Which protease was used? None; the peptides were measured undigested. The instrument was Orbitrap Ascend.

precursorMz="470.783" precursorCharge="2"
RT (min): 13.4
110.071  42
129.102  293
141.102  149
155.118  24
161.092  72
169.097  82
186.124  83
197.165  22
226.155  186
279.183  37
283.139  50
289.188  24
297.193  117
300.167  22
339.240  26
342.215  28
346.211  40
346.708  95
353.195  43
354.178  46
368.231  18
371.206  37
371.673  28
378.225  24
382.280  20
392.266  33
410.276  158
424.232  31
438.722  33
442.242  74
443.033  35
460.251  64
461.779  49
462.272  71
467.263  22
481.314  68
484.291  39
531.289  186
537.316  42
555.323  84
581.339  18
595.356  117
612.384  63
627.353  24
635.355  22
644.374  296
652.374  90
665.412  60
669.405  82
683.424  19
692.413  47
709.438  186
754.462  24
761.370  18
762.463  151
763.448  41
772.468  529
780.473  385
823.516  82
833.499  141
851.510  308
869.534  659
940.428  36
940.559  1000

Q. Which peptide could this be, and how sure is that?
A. APKIANGKAA (confidence 99%)

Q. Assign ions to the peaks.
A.
* 141.10 = a2
* 161.09 = y2
* 169.10 = b2
* 186.12 = internal-GK
* 226.16 = internal-PK
* 279.18 = b3-H2O
* 289.19 = y3
* 297.19 = b3
* 300.17 = internal-NGK
* 339.24 = internal-PKI
* 346.21 = y4
* 371.21 = internal-ANGK
* 378.23 = y8-NH3 2+
* 382.28 = a4
* 392.27 = b4-H2O
* 410.28 = b4
* 460.25 = y5
* 461.78 = parent-H2O 2+
* 462.27 = parent-NH3 2+
* 481.31 = b5
* 531.29 = y6
* 581.34 = internal-PKIANG
* 595.36 = b6
* 627.35 = y7-NH3
* 635.36 = b7-NH3
* 644.37 = y7
* 652.37 = b7
* 762.46 = b8-H2O
* 763.45 = b8-NH3
* 772.47 = y8
* 780.47 = b8
* 823.52 = a9
* 833.50 = b9-H2O
* 851.51 = b9
* 940.56 = parent

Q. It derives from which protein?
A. Nucleolar and coiled-body phosphoprotein 1 (NOLC1, Q14978), residues 206 to 215.

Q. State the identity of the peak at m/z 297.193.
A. Assignment for m/z 297.193: b3, i.e. the first 3 residues (APK), charge 1+.

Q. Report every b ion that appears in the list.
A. b2, b3, b4, b5, b6, b7, b8 and b9.